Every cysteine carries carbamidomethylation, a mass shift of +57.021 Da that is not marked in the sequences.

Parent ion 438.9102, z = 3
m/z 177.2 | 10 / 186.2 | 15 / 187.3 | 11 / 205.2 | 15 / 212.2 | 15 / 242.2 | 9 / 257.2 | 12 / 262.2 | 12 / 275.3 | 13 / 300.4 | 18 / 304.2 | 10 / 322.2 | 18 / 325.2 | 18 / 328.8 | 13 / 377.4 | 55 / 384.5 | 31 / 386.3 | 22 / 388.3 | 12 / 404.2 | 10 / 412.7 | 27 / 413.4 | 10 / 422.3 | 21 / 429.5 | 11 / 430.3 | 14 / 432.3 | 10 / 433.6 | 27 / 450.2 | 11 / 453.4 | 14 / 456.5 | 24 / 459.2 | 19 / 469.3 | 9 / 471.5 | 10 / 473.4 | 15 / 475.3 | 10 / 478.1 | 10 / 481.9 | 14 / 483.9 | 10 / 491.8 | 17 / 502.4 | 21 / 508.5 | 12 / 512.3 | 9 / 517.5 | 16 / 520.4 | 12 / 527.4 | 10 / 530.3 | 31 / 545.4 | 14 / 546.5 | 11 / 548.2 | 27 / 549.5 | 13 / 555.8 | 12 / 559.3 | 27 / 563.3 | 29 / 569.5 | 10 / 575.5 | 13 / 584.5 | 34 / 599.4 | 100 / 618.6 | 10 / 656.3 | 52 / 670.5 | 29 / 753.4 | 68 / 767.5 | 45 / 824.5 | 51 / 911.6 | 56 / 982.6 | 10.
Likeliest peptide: FGGAASGPAPNIKK (confidence 0.99)
Modifications: none | Calculated monoisotopic mass: 1313.7092 Da | Intensity explained: 43% | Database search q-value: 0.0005 | Protein: Smoothelin-like protein 1 isoform X1 (SMTNL1, A0ABM5F7Z4) | Location: 324-337 | Organism: Pogona vitticeps
Interpreted peaks:
- a2, 177.2
- b2, 205.2
- b3, 262.2
- y2, 275.3
- y7²⁺, 384.5
- y3, 388.3
- b5, 404.2
- y8²⁺, 412.7
- y9²⁺, 456.5
- y10²⁺, 491.8
- y4, 502.4
- y11²⁺, 527.4
- b7, 548.2
- y12²⁺, 555.8
- y13²⁺, 584.5
- y5, 599.4
- y6, 670.5
- y7, 767.5
- y8, 824.5
- y9, 911.6
- y10, 982.6

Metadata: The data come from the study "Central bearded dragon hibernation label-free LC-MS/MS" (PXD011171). Material from Pogona vitticeps was analysed. Proteolysis was carried out with trypsin. Analysis was carried out on Orbitrap Fusion Lumos. Low-resolution MS/MS; allow 0.5 m/z on fragment masses.